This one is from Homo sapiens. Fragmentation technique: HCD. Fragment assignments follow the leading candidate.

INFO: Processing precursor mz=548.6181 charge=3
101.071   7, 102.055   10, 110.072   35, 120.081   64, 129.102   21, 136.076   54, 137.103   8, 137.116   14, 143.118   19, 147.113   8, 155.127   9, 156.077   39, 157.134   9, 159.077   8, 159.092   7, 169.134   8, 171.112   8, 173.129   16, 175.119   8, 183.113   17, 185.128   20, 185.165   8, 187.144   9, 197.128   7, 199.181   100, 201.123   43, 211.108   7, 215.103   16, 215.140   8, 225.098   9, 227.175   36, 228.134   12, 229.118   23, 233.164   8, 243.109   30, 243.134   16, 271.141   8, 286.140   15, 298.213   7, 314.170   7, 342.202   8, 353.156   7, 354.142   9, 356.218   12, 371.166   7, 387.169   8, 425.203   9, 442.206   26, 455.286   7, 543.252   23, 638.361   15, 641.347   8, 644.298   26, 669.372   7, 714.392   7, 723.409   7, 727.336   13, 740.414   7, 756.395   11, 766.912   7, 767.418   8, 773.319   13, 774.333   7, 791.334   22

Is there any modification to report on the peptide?
Yes: oxidation on M9.

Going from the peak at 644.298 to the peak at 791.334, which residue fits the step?
Subtraction gives 147.036, which matches the residue mass of methionine (M) with oxidation (147.035).

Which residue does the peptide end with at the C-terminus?
Histidine, i.e. H.

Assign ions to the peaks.
y1 156.077
y2 243.109
y3 371.166
y4 442.206
y5 543.252
y6 644.298
y7 791.334
b2 227.175
b3 356.218
b4 455.286
b7 740.414
y2-H2O 225.098
y3-H2O 353.156
y3-NH3 354.142
y7-CH4SO 727.336
y7-H2O 773.319
y7-H2O++ 387.169
a2 199.181
internal AI-CO 157.134
internal AI 185.128
internal EV-CO 201.123
internal EV-H2O 211.108
internal VD 215.103
internal IE-CO 215.140
internal EV 229.118
internal IE 243.134
internal VDA 286.140
internal VVD 314.170
internal IEV 342.202
immonium Q 101.071
immonium E 102.055
immonium H 110.072

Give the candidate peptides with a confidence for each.
IIEVVDAIM(+15.99)TTAQSH - 0.99

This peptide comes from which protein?
ATP-dependent 6-phosphofructokinase, platelet type (PFKP, Q01813), residues 194 to 208.

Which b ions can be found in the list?
b2, b3, b4 and b7.